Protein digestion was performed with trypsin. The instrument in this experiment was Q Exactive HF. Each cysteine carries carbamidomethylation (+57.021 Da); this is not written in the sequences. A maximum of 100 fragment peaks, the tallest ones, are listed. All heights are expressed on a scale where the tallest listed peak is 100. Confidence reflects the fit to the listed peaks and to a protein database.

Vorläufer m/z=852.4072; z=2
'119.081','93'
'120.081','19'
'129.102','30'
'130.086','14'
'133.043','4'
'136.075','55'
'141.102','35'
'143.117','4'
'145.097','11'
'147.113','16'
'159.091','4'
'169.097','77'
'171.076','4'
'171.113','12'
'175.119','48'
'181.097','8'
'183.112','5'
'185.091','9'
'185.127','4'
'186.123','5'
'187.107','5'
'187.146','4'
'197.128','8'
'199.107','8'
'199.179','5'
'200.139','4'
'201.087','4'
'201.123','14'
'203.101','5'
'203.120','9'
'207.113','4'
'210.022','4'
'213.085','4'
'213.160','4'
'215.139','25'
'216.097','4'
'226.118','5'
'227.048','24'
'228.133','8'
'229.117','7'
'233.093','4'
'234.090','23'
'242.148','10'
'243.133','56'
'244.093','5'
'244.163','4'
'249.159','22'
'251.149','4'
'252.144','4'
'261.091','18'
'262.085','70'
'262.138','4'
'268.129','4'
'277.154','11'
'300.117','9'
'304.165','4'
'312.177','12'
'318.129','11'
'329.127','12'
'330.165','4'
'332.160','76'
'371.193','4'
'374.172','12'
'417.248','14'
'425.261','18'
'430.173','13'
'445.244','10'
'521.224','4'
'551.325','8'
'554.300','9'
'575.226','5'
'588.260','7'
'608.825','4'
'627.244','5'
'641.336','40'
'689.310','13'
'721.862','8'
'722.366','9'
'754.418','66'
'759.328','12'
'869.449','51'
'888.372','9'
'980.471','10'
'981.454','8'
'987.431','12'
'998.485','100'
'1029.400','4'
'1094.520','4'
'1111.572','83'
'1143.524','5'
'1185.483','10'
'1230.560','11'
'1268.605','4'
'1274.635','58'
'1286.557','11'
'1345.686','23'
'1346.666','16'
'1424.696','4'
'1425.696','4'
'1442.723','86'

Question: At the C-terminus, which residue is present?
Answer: Arginine (R)

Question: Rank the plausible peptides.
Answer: {"TCPAYIEDISEIHR": "99%"}

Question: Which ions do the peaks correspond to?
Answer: 175.12 [y1]; 312.18 [y2]; 425.26 [y3]; 554.30 [y4]; 641.34 [y5]; 754.42 [y6]; 869.45 [y7]; 998.49 [y8]; 1111.57 [y9]; 1274.64 [y10]; 1345.69 [y11]; 1442.72 [y12]; 721.86 [y12^2]; 262.09 [b2]; 430.17 [b4]; 980.47 [y8-H2O]; 981.45 [y8-NH3]; 1424.70 [y12-H2O]; 1425.70 [y12-NH3]; 575.23 [b5-H2O]; 234.09 [a2]; 141.10 [int. PA-CO]; 169.10 [int. PA]; 183.11 [int. IS-H2O]; 201.12 [int. IS]; 215.14 [int. IE-CO]; 229.12 [int. DI]; 243.13 [int. IE]; 249.16 [int. YI-CO]; 251.15 [int. IH]; 277.15 [int. YI]; 329.13 [int. CPA]; 330.17 [int. ISE]; 332.16 [int. PAY]; 445.24 [int. PAYI]; 521.22 [int. YIED]; 689.31 [int. PAYIED]; 133.04 [imm(C(cam))]; 136.08 [imm(Y)]; 722.37 [y12^2 isotope]